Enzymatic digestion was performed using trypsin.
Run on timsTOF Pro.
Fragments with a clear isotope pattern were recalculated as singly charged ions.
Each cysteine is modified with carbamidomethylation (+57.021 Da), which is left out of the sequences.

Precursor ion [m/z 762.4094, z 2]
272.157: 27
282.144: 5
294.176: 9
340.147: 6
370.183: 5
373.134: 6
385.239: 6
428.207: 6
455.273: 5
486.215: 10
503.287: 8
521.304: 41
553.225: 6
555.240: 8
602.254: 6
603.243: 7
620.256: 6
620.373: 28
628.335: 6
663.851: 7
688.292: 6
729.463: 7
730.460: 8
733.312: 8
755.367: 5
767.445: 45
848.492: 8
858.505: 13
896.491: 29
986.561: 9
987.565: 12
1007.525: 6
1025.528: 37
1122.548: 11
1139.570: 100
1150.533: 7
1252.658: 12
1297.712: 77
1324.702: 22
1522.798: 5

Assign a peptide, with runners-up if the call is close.
SLAINEEFVNIFK
Confidence: 0.99
Alternative assignments: nothing close

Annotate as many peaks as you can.
272.157 [b(3)] | 294.176 [y(2)] | 373.134 [internal-NEE] | 385.239 [b(4)] | 486.215 [internal-INEE] | 521.304 [y(4)] | 620.373 [y(5)] | 628.335 [b(6)] | 767.445 [y(6)] | 896.491 [y(7)] | 1007.525 [y(8)-H2O] | 1025.528 [y(8)] | 1122.548 [y(9)-NH3] | 1139.570 [y(9)] | 1252.658 [y(10)]

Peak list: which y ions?
y2, y4, y5, y6, y7, y8, y9 and y10.

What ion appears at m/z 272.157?
The peak at m/z 272.157 comes from b(3), that is, the first 3 residues (SLA), charge 1+.